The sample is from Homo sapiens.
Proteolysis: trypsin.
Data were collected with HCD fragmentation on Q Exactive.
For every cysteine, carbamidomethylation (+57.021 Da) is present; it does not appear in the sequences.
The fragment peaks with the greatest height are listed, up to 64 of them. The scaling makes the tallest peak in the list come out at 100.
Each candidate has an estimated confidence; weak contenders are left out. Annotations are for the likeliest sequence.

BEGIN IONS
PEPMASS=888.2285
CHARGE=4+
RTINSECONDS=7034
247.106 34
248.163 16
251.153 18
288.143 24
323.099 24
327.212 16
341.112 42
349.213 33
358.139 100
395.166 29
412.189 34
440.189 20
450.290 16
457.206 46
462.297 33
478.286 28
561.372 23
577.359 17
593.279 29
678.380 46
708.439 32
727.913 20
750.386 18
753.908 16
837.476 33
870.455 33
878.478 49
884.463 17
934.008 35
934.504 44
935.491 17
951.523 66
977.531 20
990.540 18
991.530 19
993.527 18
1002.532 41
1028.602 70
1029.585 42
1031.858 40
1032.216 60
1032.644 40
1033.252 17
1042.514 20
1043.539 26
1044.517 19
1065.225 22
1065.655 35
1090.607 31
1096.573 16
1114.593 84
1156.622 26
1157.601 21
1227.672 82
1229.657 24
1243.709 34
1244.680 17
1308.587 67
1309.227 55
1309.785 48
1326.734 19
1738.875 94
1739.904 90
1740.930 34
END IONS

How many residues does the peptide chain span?
Residues: 30.

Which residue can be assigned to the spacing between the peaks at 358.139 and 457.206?
Gap: 99.067 | Match: valine (V) | Residue mass: 99.068

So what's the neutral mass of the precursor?
3548.885 Da, from (m/z − 1.00728) × 4.

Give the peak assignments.
  248.163 y2 +TK
  349.213 y3 +T
  462.297 y4 +L
  561.372 y5 +V
  708.439 y6 +F
  837.476 y7 +E
  951.523 y8 +N
  1114.593 y9 +Y
  1227.672 y10 +L
  1326.734 y11 +V
  934.008 y15^2+
  1002.532 y16^2+ +H
  358.139 b3 +DNQ
  457.206 b4 +V
  934.504 y8-NH3
  1096.573 y9-H2O
  993.527 y16-H2O^2+
  1157.601 y19-NH3^2+
  341.112 b3-NH3
  440.189 b4-NH3

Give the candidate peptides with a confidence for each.
DNQVVQLHPSTVLDHKPEWVLYNEFVLTTK
Chance of being right: 0.99

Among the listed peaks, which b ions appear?
b3 and b4.

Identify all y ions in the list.
y2, y3, y4, y5, y6, y7, y8, y9, y10, y11, y15 and y16.

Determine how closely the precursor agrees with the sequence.
+15.3 ppm, based on a calculated m/z of 888.2149.